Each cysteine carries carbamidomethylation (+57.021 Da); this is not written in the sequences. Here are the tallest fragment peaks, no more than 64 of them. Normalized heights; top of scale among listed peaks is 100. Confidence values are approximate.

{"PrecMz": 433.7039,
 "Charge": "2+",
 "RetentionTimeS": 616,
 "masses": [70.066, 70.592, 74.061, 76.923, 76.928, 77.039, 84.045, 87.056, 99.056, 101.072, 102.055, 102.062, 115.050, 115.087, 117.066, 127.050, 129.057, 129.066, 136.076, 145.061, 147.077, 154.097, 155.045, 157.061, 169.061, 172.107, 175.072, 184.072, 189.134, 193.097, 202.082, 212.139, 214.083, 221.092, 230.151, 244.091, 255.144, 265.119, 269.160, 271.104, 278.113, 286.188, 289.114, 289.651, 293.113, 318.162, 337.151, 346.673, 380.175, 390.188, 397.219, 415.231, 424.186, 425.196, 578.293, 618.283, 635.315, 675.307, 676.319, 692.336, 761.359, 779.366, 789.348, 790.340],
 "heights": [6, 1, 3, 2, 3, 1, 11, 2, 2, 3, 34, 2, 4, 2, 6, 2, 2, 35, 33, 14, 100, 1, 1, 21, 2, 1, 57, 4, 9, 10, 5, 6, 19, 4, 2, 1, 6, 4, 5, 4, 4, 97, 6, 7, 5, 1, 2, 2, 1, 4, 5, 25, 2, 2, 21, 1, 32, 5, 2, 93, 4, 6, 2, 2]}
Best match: SSGGYEPR[Methyl]
Posterior probability: 99%
Monoisotopic mass: 865.3930 Da
Precursor mass error: +0.3 ppm
From protein: RNA-binding protein FUS (FUS, P35637)
Position in protein: 235-242
Protein's organism: Homo sapiens
Order taken from the database: none
Assignments: {"imm P": 70.066, "imm E-H2O": 84.045, "int(GG-CO)": 87.056, "imm E": 102.055, "int(GG)": 115.050, "int(SG-CO)": 117.066, "int(SG-H2O)": 127.050, "imm Y": 136.076, "int(SG)": 145.061, "a2": 147.077, "b2-H2O": 157.061, "y1-NH3": 172.107, "b2": 175.072, "int(SGG-H2O)": 184.072, "y1": 189.134, "int(GY-CO)": 193.097, "int(SGG)": 202.082, "b3-H2O": 214.083, "int(GY)": 221.092, "int(YE-CO)": 265.119, "y2-NH3": 269.160, "b4-H2O": 271.104, "int(GGY)": 278.113, "y2": 286.188, "b4": 289.114, "y4²⁺": 289.651, "int(YE)": 293.113, "y5²⁺": 318.162, "y6²⁺": 346.673, "y7²⁺": 390.188, "y3-H2O": 397.219, "y3": 415.231, "prec-NH3²⁺": 425.196, "y4": 578.293, "y5-NH3": 618.283, "y5": 635.315, "y6-NH3": 675.307, "y6": 692.336, "y7-H2O": 761.359, "y7": 779.366}

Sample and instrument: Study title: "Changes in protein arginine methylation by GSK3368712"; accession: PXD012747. The biological material was derived from Homo sapiens. Protein digestion was performed with trypsin. Peptides were fragmented with HCD.